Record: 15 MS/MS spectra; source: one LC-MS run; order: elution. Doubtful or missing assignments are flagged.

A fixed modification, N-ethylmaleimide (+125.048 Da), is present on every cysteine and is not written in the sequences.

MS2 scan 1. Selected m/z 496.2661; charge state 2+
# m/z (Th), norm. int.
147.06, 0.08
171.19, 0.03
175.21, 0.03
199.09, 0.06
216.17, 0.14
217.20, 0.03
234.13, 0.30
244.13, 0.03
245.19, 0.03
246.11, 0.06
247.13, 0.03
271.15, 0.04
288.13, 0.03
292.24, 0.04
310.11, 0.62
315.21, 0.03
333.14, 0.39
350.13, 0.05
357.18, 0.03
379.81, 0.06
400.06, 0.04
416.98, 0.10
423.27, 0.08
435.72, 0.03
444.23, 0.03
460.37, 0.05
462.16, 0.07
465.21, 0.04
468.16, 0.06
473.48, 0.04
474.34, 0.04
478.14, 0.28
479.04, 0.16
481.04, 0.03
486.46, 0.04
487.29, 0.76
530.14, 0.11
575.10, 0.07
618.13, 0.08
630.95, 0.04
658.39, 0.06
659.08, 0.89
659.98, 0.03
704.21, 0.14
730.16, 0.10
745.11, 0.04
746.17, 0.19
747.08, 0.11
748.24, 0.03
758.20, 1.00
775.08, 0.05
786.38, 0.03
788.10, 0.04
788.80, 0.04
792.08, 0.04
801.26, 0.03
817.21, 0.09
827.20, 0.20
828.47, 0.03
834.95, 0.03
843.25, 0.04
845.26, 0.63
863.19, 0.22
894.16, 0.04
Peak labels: 147.06 = y1, 234.13 = y2, 333.14 = y3, 462.16 = y4, 575.10 = y5, 704.21 = y6, 416.98 = b3, 530.14 = b4, 659.08 = b5, 758.20 = b6, 845.26 = b7, 423.27 = b7++, 444.23 = y4-H2O, 843.25 = y7-NH3, 400.06 = b3-NH3, 827.20 = b7-H2O, 730.16 = a6, 817.21 = a7, 487.29 = p-H2O++, 659.98 = b5 isotope
Peptide: MREIEVSK, probable, 95%
Modified residues: none | Theoretical neutral mass: 990.5168 Da | Neutral mass: 990.518 Da

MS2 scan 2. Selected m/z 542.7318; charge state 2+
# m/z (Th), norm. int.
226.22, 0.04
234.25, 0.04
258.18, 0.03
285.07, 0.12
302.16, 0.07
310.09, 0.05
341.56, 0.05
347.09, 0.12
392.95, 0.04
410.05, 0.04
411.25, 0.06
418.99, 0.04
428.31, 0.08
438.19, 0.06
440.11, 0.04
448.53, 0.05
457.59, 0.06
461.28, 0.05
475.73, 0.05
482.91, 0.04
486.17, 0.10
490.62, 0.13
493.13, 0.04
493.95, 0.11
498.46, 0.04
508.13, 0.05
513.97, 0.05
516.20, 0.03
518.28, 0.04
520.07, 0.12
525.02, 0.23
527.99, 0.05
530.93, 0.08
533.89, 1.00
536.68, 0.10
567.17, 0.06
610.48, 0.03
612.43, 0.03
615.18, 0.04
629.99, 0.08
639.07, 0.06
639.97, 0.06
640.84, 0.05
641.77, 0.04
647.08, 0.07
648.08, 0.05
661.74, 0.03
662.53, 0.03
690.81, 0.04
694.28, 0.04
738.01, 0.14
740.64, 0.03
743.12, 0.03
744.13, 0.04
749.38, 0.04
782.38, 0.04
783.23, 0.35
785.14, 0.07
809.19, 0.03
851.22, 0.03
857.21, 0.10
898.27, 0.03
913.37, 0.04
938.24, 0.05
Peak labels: 310.09 = y2, 438.19 = y3, 567.17 = y4, 783.23 = y6, 898.27 = y7, 302.16 = b2, 647.08 = b5, 938.24 = b7, 533.89 = p-H2O++
Peptide: WDSEEQYK, probable, 85%; alternatively another sequence or form, outside chance, 15%
Modified residues: none | Theoretical neutral mass: 1083.4509 Da | Neutral mass: 1083.449 Da

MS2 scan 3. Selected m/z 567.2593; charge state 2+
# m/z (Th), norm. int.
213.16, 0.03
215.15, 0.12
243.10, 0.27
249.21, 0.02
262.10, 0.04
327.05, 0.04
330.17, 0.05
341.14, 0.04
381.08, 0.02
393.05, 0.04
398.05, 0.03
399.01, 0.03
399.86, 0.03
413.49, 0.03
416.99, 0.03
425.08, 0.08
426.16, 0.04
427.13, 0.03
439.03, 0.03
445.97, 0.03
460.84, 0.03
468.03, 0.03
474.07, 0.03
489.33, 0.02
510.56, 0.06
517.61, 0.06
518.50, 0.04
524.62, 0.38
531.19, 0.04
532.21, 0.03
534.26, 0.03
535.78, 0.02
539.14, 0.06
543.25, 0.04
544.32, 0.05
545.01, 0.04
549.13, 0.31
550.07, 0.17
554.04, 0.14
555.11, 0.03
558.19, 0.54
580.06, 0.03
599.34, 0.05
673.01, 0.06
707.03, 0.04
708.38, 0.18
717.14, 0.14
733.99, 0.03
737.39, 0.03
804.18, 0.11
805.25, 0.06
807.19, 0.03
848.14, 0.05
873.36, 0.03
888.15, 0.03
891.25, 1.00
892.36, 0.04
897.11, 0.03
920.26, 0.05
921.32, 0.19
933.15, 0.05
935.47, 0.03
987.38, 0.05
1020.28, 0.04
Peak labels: 262.10 = y2, 425.08 = y3, 554.04 = y4, 717.14 = y5, 804.18 = y6, 891.25 = y7, 1020.28 = y8, 243.10 = b2, 330.17 = b3, 416.99 = b4, 580.06 = b5, 215.15 = a2, 558.19 = p-H2O++, 555.11 = y4 isotope, 805.25 = y6 isotope, 892.36 = y7 isotope
Peptide: LESSYEYSR, secure, 98%
Modified residues: none | Theoretical neutral mass: 1132.5037 Da | Neutral mass: 1132.504 Da

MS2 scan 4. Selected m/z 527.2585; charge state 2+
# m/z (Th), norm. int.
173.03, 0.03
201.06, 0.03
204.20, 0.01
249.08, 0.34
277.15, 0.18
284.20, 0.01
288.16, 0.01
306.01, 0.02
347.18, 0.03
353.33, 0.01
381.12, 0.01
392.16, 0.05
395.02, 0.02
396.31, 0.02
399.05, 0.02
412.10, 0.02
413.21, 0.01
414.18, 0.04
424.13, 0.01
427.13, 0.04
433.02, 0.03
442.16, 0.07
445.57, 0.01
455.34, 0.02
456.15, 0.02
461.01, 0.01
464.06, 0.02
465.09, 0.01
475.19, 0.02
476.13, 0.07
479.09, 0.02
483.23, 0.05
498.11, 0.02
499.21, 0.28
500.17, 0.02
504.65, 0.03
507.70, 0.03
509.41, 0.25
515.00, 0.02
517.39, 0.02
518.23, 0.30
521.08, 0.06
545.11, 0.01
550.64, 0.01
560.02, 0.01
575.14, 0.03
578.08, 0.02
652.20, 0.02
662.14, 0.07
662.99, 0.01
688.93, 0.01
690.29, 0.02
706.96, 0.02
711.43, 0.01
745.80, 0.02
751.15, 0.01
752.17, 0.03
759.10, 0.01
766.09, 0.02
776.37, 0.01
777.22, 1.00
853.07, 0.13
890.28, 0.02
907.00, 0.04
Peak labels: 347.18 = y3, 476.13 = y4, 575.14 = y5, 662.14 = y6, 777.22 = y7, 277.15 = b2, 392.16 = b3, 578.08 = b5, 249.08 = a2, 518.23 = p-H2O++, 662.99 = y6 isotope
Peptide: YIDSVEAEK, probable, 95%
Modified residues: none | Theoretical neutral mass: 1052.5026 Da | Neutral mass: 1052.502 Da

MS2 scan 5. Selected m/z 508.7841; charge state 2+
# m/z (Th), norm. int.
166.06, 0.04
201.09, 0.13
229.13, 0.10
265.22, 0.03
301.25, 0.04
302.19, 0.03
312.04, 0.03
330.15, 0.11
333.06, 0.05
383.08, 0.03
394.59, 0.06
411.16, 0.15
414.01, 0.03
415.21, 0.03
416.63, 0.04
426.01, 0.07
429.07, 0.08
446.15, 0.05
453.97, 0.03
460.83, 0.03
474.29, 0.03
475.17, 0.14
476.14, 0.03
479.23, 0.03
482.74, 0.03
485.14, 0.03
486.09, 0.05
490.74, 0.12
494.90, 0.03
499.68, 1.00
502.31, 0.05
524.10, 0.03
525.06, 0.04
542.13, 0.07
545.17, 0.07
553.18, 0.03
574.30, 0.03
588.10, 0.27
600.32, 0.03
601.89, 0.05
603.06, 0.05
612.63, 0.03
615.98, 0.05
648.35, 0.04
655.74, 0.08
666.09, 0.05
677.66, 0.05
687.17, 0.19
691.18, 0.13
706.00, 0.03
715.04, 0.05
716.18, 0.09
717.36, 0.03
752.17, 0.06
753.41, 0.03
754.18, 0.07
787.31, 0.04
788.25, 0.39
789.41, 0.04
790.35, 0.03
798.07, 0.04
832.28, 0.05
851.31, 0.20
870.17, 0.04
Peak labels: 475.17 = y4, 588.10 = y5, 687.17 = y6, 788.25 = y7, 330.15 = b3, 429.07 = b4, 542.13 = b5, 870.17 = b8, 312.04 = b3-H2O, 411.16 = b4-H2O, 524.10 = b5-H2O, 754.18 = b7-NH3, 201.09 = a2, 499.68 = p-H2O++, 476.14 = y4 isotope, 789.41 = y7 isotope
Peptide: DLTVLDNVK, favoured, 80%; alternatively another sequence or form, outside chance, 20%
Neutral mass: 1015.554 Da

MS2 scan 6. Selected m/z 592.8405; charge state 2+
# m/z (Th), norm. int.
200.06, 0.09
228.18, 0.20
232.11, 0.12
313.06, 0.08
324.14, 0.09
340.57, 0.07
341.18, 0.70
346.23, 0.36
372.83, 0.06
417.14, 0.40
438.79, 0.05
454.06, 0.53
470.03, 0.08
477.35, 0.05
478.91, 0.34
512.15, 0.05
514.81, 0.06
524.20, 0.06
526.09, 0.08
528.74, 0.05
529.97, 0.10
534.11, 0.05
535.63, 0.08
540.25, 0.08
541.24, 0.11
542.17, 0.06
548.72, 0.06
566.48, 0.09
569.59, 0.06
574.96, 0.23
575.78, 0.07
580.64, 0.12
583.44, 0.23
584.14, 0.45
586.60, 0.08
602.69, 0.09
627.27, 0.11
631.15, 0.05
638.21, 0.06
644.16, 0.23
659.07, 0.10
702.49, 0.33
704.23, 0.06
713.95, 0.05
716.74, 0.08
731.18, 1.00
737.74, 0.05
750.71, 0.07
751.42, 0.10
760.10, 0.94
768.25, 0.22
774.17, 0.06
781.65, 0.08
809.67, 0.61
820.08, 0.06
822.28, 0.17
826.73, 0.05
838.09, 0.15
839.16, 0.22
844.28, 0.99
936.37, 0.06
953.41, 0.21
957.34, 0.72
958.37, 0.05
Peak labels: 232.11 = y2, 644.16 = y6, 844.28 = y8, 957.34 = y9, 514.81 = y10++, 228.18 = b2, 341.18 = b3, 541.24 = b5, 638.21 = b6, 953.41 = b9, 627.27 = y6-NH3, 324.14 = b3-NH3, 524.20 = b5-NH3, 822.28 = b8-H2O, 936.37 = b9-NH3, 200.06 = a2, 313.06 = a3, 584.14 = p-H2O++, 958.37 = y9 isotope
Peptide: RAISIPDSLGR, uncertain, 45%; alternatively another sequence or form, uncertain, 55%
Neutral mass: 1183.666 Da

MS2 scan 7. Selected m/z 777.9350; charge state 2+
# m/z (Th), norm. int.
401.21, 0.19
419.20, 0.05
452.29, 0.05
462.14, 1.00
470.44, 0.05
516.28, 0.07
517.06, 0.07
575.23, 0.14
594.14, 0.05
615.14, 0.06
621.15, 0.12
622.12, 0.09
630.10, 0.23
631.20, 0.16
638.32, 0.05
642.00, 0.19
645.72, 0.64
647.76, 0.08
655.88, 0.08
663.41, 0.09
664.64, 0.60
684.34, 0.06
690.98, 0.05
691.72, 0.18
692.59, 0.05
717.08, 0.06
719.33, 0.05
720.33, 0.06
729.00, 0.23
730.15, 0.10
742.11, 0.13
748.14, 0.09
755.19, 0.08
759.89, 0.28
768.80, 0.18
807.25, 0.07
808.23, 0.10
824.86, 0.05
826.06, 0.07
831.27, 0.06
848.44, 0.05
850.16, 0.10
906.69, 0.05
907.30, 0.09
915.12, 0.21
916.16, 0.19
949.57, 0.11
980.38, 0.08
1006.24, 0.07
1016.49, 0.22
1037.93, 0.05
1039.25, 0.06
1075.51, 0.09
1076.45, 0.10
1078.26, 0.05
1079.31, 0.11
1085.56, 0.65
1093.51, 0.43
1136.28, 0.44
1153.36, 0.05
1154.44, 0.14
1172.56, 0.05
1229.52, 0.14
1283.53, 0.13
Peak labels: no assignments
Peptide: unassigned
Neutral mass: 1553.855 Da

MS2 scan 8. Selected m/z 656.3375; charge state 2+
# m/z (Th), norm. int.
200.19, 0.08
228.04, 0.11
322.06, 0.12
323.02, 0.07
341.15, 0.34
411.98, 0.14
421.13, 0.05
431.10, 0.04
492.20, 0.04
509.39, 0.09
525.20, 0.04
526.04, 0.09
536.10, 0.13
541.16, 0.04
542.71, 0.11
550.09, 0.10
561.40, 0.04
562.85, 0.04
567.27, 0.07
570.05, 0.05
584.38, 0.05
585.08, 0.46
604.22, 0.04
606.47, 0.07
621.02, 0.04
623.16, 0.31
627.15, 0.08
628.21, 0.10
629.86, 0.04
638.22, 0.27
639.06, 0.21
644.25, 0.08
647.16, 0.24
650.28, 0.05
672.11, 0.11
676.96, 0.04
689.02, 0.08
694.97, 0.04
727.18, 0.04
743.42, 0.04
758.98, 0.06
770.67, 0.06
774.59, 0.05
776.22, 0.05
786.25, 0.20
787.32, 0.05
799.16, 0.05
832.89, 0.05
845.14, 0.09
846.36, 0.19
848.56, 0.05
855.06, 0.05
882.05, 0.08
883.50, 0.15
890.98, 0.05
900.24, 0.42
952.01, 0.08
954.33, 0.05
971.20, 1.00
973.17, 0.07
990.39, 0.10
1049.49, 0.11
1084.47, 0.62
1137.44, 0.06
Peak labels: no assignments
Peptide: unassigned
Neutral mass: 1310.660 Da

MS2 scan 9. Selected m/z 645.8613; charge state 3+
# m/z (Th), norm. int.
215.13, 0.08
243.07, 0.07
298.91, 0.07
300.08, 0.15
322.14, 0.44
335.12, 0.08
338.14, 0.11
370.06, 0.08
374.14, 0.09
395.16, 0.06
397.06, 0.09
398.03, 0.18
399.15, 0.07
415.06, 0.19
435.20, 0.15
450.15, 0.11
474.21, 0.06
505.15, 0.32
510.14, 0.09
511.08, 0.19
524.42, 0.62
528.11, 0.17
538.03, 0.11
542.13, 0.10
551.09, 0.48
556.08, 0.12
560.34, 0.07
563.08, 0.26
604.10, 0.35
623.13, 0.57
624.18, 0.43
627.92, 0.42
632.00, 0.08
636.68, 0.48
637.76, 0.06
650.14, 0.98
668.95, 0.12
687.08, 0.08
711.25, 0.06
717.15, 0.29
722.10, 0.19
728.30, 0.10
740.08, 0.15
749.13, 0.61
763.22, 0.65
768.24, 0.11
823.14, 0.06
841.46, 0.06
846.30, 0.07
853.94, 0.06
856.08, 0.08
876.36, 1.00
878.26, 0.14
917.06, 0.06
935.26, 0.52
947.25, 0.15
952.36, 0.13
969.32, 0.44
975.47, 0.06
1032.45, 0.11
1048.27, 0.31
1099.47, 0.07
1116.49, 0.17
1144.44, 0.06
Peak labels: no assignments
Peptide: no peptide assigned
Neutral mass: 1934.562 Da

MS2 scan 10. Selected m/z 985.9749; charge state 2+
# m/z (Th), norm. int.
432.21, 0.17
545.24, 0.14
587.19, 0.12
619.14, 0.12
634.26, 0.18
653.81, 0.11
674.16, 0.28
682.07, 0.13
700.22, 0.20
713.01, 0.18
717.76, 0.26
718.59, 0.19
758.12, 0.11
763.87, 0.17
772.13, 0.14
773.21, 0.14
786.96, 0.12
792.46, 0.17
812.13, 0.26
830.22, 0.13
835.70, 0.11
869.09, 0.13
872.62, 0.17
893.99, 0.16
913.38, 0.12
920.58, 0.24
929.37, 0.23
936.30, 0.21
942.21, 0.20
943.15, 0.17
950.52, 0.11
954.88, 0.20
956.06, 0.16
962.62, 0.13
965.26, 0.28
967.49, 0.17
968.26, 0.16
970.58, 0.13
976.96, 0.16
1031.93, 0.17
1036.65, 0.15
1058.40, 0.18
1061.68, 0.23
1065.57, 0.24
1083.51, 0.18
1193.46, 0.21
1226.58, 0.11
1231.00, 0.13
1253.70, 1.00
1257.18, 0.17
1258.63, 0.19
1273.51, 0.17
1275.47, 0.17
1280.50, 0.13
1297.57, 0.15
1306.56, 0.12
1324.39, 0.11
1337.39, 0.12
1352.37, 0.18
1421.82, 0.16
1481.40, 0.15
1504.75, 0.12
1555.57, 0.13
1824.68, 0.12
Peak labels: 432.21 = y4, 545.24 = y5, 674.16 = y6, 773.21 = y7, 936.30 = y8, 1065.57 = y9, 1193.46 = y10, 1306.56 = y11, 653.81 = y11++, 1421.82 = y12, 1297.57 = b11, 1280.50 = b11-NH3, 976.96 = p-H2O++
Peptide: YNNSADLQEYVEIGLSR, probable, 90%
Modified residues: none | Theoretical neutral mass: 1969.9381 Da | Neutral mass: 1969.935 Da

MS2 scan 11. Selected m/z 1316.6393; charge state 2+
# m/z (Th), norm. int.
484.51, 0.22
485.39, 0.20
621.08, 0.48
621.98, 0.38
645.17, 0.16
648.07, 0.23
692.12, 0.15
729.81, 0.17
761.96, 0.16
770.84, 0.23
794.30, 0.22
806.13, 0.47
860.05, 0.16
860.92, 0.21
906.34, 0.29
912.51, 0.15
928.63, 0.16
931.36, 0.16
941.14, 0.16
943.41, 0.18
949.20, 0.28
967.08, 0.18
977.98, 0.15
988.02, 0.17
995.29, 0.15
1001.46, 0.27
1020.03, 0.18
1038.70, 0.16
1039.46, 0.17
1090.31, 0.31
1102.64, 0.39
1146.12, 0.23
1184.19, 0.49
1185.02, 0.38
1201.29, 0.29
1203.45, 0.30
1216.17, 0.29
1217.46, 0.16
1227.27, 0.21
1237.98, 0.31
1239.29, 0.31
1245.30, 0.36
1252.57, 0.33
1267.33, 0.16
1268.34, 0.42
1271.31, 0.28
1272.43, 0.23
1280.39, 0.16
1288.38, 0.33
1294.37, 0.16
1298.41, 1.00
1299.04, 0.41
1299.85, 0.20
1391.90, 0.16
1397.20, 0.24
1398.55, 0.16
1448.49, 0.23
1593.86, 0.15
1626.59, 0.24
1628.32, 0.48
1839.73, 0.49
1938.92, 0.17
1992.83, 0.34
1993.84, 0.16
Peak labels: no assignments
Peptide: no peptide assigned
Neutral mass: 2631.264 Da

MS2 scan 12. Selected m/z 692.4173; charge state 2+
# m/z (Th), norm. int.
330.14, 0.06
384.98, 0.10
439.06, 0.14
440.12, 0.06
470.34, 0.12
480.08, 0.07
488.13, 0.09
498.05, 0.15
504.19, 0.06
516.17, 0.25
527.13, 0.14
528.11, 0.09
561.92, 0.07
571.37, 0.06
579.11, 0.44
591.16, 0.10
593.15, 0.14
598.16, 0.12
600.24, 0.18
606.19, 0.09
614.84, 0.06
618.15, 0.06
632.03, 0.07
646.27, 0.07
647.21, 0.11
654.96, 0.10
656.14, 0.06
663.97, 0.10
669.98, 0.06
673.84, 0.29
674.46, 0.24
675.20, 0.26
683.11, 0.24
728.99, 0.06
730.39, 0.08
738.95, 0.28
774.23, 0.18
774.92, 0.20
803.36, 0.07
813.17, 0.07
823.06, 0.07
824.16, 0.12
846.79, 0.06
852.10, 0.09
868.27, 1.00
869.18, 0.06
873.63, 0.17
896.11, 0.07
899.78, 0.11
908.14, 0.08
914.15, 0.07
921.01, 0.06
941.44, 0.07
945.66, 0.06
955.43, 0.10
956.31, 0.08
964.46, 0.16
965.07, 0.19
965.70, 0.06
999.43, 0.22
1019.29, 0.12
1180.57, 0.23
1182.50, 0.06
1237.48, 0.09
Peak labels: 470.34 = y4, 571.37 = y5, 868.27 = y8, 999.43 = y9, 606.19 = y11++, 384.98 = b4, 516.17 = b5, 813.17 = b8, 1237.48 = b12, 498.05 = b5-H2O, 488.13 = a5, 683.11 = p-H2O++, 869.18 = y8 isotope
Peptide: ATIVMPTVTPLIK, probable, 90%
Modified residues: none | Theoretical neutral mass: 1382.8207 Da | Neutral mass: 1382.820 Da

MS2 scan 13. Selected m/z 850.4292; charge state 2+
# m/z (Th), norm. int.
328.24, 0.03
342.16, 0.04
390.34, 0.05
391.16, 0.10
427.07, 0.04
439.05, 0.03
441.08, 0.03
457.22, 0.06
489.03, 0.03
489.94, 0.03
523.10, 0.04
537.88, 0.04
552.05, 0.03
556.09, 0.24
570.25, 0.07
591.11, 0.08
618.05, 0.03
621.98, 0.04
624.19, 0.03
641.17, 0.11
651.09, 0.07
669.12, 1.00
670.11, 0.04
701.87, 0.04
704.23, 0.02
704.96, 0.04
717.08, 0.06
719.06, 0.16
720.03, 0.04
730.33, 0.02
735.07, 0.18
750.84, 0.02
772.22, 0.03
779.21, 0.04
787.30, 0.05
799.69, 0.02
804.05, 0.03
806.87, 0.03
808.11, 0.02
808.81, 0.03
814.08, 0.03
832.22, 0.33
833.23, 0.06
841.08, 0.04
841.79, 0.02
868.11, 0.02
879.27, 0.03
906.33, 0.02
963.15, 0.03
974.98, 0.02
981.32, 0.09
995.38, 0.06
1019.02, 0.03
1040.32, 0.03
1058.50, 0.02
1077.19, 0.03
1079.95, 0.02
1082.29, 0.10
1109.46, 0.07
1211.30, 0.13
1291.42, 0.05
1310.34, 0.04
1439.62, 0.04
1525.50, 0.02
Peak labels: no assignments
Peptide: unknown
Neutral mass: 1698.844 Da

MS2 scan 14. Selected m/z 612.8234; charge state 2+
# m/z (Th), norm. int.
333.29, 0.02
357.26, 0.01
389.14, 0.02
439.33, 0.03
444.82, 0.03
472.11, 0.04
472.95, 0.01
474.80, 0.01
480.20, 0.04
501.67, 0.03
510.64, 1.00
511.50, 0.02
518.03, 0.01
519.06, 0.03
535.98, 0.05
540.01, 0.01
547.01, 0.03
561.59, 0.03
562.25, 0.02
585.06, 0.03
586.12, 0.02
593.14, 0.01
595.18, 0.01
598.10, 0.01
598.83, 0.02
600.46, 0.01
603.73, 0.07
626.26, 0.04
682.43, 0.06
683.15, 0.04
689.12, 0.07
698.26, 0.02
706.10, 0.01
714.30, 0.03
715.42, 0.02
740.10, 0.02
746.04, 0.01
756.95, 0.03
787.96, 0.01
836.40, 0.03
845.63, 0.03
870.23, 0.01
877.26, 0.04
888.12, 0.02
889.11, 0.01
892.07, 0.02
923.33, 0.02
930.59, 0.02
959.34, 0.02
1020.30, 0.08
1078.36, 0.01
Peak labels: 519.06 = y4, 689.12 = y6, 1020.30 = y9, 510.64 = y9++, 535.98 = b5, 603.73 = p-H2O++
Peptide: GFPSFGIWSVK, probable, 95%
Modified residues: none | Theoretical neutral mass: 1223.6339 Da | Neutral mass: 1223.632 Da

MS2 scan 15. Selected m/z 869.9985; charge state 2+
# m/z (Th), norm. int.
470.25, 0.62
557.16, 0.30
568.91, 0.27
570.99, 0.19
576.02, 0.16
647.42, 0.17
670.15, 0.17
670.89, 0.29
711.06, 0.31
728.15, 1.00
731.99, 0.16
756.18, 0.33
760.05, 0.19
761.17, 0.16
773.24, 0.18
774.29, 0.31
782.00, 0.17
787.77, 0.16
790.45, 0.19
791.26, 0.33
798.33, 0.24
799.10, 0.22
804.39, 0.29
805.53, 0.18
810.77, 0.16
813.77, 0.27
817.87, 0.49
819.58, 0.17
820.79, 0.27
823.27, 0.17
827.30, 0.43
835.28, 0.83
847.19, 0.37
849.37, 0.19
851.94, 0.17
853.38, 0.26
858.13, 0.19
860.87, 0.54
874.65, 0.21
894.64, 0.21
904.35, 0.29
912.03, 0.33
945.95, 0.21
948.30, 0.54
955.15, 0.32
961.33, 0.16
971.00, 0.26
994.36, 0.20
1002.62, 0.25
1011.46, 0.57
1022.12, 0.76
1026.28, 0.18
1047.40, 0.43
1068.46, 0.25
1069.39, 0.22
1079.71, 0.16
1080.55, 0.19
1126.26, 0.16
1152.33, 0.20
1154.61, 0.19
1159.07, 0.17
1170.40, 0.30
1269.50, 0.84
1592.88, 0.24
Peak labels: 470.25 = y4, 557.16 = y5, 728.15 = y7, 827.30 = y8, 1170.40 = y11, 568.91 = b5, 670.15 = b6, 1011.46 = b9, 1068.46 = b10, 1269.50 = b12, 1592.88 = b15, 994.36 = b9-NH3, 860.87 = p-H2O++
Peptide: IVENITELVGNSPIIK, probable, 90%
Modified residues: none | Theoretical neutral mass: 1737.9877 Da | Neutral mass: 1737.982 Da

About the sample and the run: The digest was prepared with trypsin. Acquisition: CID on Orbitrap Fusion Lumos. Fragment masses are of low resolution, good to about 0.5 m/z.